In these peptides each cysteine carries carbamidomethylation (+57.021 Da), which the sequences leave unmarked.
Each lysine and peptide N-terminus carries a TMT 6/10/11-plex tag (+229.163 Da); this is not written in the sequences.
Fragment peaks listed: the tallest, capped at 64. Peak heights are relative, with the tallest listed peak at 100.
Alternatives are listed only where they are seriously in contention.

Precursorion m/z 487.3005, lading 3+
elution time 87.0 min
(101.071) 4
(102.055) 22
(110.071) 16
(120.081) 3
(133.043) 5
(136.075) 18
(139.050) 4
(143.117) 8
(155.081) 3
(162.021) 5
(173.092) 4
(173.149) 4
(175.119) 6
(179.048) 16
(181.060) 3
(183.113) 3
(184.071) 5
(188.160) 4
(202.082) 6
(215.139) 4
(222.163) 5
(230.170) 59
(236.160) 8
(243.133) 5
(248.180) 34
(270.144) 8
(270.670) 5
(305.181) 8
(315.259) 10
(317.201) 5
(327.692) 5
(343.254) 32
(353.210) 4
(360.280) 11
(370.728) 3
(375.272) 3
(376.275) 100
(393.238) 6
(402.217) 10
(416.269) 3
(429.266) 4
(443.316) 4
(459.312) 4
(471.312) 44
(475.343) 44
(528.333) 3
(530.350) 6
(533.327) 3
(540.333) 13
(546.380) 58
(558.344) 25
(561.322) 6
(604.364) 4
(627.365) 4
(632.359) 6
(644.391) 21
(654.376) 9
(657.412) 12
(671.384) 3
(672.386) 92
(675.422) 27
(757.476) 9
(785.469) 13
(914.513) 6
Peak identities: imm. Q at 101.071; imm. E at 102.055; SN-H2O internal at 184.071; SN internal at 202.082; IE-CO internal at 215.139; intact tag at 230.170; IE internal at 243.133; a1 at 315.259; b1 at 343.254; y1 at 376.275; a2 at 443.316; b2 at 471.312; y2 at 475.343; a3 at 530.350; b3-H2O at 540.333; y3 at 546.380; b3 at 558.344; a4 at 644.391; b4-H2O at 654.376; y4-H2O at 657.412; b4 at 672.386; y4 at 675.422; a5 at 757.476; b5 at 785.469; b6 at 914.513
Suggested sequence: LQSNIEAVK
Confidence in the match: near certain, 99%
Theoretical neutral mass: 1458.8812 Da
Mass error: -1.0 ppm
Intensity explained: 71%
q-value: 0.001
Source protein: Myoferlin (Myof, Q69ZN7)
Order not fixed by the main ion series: none

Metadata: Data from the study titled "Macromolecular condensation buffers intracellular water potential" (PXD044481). Source species: Mus musculus. Experimental condition: material: primary lung fibroblasts; tmt channels: control, hypoosmotic, hyperosmotic, low temperature, high temperature (duplicates) mixed in one run. Digest: trypsin. Measured on Q Exactive (HCD).